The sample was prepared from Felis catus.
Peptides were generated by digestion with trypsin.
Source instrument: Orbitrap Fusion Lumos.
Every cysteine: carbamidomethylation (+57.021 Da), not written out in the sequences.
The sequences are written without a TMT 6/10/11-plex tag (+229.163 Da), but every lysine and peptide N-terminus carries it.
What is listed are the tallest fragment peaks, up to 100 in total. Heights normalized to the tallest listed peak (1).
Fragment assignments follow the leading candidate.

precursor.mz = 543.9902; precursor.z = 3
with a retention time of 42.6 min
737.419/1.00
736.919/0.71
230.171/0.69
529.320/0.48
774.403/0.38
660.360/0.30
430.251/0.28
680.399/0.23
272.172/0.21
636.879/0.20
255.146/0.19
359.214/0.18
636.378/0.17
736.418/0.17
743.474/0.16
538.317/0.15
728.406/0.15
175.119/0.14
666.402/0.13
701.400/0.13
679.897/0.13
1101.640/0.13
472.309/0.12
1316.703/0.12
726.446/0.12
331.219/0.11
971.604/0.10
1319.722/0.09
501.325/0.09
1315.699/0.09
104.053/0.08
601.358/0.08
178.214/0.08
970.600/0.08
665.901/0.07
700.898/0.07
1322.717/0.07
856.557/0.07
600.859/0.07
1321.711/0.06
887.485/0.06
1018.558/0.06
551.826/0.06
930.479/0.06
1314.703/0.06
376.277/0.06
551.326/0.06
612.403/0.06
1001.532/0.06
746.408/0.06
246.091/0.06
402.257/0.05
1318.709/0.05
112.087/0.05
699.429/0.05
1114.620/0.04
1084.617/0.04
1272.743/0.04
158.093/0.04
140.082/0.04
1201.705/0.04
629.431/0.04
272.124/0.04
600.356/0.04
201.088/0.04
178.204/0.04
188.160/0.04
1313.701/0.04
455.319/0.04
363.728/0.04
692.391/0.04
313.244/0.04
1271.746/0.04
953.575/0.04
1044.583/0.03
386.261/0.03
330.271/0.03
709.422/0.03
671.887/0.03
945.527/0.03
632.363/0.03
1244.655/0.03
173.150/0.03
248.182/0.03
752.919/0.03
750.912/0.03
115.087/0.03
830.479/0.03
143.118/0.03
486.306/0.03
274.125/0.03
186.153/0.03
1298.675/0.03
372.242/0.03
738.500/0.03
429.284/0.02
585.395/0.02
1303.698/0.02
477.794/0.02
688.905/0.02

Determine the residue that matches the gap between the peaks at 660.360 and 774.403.
Difference 114.043, in line with asparagine (N) (residue mass 114.043).

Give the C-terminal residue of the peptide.
Arginine (R)

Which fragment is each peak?
175.119 is y1 | 272.172 is y2 | 629.431 is y3 | 743.474 is y4 | 372.242 is y4++ | 856.557 is y5 | 970.600 is y6 | 1101.640 is y7 | 551.326 is y7++ | 600.859 is y8++ | 1271.746 is y9 | 636.378 is y9++ | 359.214 is b1 | 430.251 is b2 | 529.320 is b3 | 660.360 is b4 | 774.403 is b5 | 887.485 is b6 | 1001.532 is b7 | 679.897 is b8++ | 158.093 is y1-NH3 | 255.146 is y2-NH3 | 612.403 is y3-NH3 | 726.446 is y4-NH3 | 363.728 is y4-NH3++ | 953.575 is y6-NH3 | 1084.617 is y7-NH3 | 331.219 is a1 | 402.257 is a2 | 501.325 is a3 | 632.363 is a4 | 746.408 is a5 | 538.317 is precursor-NH3+++ | 585.395 is internal INK | 104.053 is imm(M) | 112.087 is imm(R-NH3) | 230.171 is tag ion | 551.826 is y7++ isotope | 601.358 is y8++ isotope | 636.879 is y9++ isotope | 1272.743 is y9 isotope

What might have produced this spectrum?
EAVMNINKPR (0.99)